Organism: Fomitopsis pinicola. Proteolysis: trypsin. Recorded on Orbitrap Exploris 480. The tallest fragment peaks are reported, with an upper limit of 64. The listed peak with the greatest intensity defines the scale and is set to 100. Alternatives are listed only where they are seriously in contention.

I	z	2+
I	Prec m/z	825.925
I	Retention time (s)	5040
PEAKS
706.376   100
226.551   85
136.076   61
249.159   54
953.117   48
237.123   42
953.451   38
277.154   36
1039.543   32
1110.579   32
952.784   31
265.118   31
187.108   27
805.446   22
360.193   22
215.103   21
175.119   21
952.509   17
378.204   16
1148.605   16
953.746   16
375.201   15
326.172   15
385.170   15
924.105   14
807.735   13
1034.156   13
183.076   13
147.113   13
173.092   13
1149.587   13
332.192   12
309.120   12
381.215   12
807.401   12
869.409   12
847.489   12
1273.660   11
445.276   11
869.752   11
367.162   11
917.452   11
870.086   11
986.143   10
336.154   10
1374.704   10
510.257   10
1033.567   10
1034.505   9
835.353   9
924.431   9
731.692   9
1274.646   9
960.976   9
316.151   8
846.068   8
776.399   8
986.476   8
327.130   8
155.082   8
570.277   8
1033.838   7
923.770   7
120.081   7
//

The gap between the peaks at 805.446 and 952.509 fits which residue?
Between the peaks lies a gap of 147.063, matching phenylalanine (F), for which the residue mass is 147.068.

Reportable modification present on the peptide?
No modifications to list.

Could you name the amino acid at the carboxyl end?
K, that is, lysine.

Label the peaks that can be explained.
* 147.11 = y1
* 381.22 = y3
* 510.26 = y4
* 706.38 = y6
* 805.45 = y7
* 952.51 = y8
* 1039.54 = y9
* 1110.58 = y10
* 1273.66 = y11
* 1374.70 = y12
* 277.15 = b2
* 378.20 = b3
* 360.19 = b3-H2O
* 249.16 = a2
* 316.15 = internal VES
* 326.17 = internal PVE
* 336.15 = internal TYA
* 120.08 = immonium F
* 136.08 = immonium Y

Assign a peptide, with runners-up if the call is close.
{"LYTYASFVPVESFK": "99%"}

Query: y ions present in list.
y1, y3, y4, y6, y7, y8, y9, y10, y11 and y12.

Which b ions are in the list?
b2 and b3.

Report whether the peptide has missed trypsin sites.
No missed sites.